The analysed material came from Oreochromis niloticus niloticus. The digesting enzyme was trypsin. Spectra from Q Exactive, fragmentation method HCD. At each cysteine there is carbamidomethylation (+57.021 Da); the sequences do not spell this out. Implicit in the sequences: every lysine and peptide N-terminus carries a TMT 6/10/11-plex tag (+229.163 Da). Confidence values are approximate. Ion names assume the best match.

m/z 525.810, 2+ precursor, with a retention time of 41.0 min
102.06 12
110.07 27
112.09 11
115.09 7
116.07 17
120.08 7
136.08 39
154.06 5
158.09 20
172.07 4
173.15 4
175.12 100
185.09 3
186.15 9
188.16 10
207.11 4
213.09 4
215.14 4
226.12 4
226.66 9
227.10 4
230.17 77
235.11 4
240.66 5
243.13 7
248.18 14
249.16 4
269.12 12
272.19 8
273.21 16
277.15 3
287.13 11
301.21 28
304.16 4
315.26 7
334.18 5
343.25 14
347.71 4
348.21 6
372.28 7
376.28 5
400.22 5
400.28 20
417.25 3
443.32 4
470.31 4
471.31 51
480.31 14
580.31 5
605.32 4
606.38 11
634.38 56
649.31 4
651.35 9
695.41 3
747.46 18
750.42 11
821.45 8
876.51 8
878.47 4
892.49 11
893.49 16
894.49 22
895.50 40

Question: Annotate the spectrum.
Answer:
imm E: 102.06
imm R-NH3: 112.09
imm Y: 136.08
y1-NH3: 158.09
y1: 175.12
internal AY-CO: 207.11
internal LE-CO: 215.14
tag ion: 230.17
internal AY: 235.11
internal LE: 243.13
internal YL-CO: 249.16
a1: 273.21
internal YL: 277.15
y2-NH3: 287.13
b1: 301.21
y2: 304.16
internal VAY: 334.18
a2: 372.28
y3-NH3: 400.22
b2: 400.28
y3: 417.25
a3: 443.32
b3: 471.31
y4: 580.31
a4: 606.38
b4: 634.38
y5: 651.35
b5: 747.46
y6: 750.42
b6: 876.51

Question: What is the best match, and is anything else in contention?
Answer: AVAYLER
Estimated confidence: 0.99